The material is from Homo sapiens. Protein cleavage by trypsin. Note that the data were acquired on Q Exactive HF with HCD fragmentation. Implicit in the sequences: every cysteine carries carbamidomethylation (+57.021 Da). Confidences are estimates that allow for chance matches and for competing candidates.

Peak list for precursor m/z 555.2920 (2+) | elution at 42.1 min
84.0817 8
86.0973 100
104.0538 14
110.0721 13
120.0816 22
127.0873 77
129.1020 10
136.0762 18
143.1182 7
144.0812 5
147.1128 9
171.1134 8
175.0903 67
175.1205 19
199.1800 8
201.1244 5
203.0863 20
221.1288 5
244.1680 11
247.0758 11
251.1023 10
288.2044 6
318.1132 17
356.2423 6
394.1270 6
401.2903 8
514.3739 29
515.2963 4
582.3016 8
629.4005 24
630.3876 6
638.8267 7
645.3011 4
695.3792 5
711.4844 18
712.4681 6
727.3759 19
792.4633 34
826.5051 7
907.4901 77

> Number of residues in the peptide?
Peptide length = 9 residues.

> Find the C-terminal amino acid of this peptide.
R = arginine.

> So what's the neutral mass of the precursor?
1108.569 Da, which is the difference m/z − 1.00728 multiplied by 2.

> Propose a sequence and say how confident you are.
AMDYDLLLR
Confidence in the match: 0.99

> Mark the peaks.
  86.0973 L/I immonium
  907.4901 y7
  175.0903 a2
  792.4633 y6
  514.3739 y4
  629.4005 y5
  203.0863 b2
  175.1205 y1
  136.0762 Y immonium
  318.1132 b3
  104.0538 M immonium
  247.0758 internal MD
  401.2903 y3
  394.1270 internal DYD
  288.2044 y2

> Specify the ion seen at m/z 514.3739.
For m/z 514.3739, the assignment is y4: the last 4 residues (LLLR), charge 1+.

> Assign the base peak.
The peak at m/z 86.0973 comes from L/I immonium, that is, the immonium ion of leucine or isoleucine.